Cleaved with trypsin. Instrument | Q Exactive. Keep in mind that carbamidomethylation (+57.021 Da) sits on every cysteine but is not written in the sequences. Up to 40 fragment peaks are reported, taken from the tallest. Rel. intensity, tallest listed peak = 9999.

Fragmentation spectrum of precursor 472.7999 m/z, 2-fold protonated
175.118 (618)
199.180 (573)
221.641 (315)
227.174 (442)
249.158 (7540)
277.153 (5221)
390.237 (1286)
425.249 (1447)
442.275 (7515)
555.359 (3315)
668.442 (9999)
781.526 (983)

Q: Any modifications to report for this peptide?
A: None to report.

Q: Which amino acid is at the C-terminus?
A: R = arginine.

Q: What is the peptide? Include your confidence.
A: YLLLPGLR
Certainty: 99%

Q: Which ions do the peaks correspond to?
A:
y1 175.118
int LL-CO 199.180
y4++ 221.641
int LL 227.174
a2 249.158
b2 277.153
b3 390.237
y4-NH3 425.249
y4 442.275
y5 555.359
y6 668.442
y7 781.526